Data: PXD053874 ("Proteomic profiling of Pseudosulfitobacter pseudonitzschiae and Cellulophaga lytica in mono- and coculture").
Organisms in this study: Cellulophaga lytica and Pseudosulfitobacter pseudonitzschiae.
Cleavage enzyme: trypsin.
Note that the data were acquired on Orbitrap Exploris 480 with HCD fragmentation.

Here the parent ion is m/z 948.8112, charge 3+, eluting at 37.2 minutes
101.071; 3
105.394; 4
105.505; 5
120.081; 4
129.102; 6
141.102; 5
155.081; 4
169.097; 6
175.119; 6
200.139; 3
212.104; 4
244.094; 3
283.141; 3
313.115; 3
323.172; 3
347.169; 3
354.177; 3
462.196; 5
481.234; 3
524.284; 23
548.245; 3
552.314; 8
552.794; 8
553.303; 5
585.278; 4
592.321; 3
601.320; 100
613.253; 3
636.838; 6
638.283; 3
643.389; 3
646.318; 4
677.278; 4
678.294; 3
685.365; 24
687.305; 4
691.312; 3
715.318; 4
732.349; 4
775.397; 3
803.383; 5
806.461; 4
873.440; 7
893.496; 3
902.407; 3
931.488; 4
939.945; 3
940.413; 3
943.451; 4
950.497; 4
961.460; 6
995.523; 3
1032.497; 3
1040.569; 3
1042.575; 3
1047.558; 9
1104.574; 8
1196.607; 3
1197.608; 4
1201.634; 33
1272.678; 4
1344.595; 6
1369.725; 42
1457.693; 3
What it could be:
- VNGGAWFAGTANESIPAPGPGSYQIQVR - confident, 99%
PTMs: none | Chemical formula: C127H190N36O39 | Calculated mass: 2843.3991 Da | Precursor error: +4.5 ppm | Intensity explained: 74% | Bonds covered: 12 of 27 | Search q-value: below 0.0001 | Species: Cellulophaga lytica | Neutral mass: 2843.412 Da
Matched peaks: 101.07 imm Q | 120.08 imm F | 141.10 int(PA-CO) | 155.08 int(PG) | 169.10 int(PA) | 175.12 y1 | 212.10 int(GPG) | 244.09 int(NE) | 323.17 int(PAPG) | 524.28 y9^2+ | 552.79 y10^2+ | 585.28 b6 | 592.32 y11-H2O^2+ | 601.32 y11^2+ | 636.84 y12^2+ | 643.39 y5 | 646.32 int(PGSYQI) | 685.37 y13^2+ | 715.32 b7-NH3 | 732.35 b7 | 803.38 b8 | 943.45 b10-H2O | 961.46 b10 | 1032.50 b11 | 1047.56 y9 | 1104.57 y10 | 1201.63 y11 | 1272.68 y12 | 1344.60 b14-H2O | 1369.73 y13 | 1457.69 b15-H2O